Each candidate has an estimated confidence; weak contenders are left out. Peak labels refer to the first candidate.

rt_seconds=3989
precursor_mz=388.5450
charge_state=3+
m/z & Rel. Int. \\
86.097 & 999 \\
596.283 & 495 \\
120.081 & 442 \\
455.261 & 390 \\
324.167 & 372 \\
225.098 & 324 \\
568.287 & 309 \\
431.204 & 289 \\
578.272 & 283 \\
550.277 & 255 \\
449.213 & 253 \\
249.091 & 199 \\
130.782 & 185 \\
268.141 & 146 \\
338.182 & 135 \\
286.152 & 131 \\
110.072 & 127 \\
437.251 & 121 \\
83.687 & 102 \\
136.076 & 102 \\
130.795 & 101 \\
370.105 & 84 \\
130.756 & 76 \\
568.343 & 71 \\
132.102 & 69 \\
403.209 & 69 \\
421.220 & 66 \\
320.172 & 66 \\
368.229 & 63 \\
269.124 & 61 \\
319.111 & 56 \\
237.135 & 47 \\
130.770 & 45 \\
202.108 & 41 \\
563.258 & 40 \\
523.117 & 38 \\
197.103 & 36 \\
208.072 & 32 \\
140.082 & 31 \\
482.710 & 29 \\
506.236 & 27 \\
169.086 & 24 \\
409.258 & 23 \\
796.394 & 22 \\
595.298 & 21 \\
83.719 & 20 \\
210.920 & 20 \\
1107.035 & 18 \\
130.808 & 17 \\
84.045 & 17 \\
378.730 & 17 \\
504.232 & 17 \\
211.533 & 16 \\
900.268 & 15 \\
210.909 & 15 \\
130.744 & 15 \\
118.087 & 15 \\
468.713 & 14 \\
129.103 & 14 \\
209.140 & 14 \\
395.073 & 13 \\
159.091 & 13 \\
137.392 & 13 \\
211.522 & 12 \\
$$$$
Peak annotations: y1 +L 132.102, y3 +HV 368.229, y4 +S 455.261, y5 +I 568.343, b2 +ER 286.152, b3 +Y 449.213, b4 +F 596.283, b6 +IS 796.394, y4-H2O 437.251, b2-H2O 268.141, b2-NH3 269.124, b3-H2O 431.204, b4-H2O 578.272, a3 421.220, a4 568.287, int SH-CO 197.103, int HV-CO 209.140, int SH 225.098, int HV 237.135, int RY 320.172, int SHV 324.167, int ISH 338.182, imm(E-H2O) 84.045, imm(L/I) 86.097, imm(H) 110.072, imm(F) 120.081, imm(Y) 136.076
Shortlist:
1) ERYFISHVL (0.99)
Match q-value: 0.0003
Residues whose order the peaks leave open: E1-R2, H7-V8

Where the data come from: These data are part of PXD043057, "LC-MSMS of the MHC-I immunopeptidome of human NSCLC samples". This one is from Homo sapiens. Experimental condition: material: lung tumor tissue; clinical group: non-small cell lung carcinoma; extract: MHC class I immunoprecipitation (W6/32), eluted peptides. Undigested sample; no protease applied. The peptides were measured on orbitrap.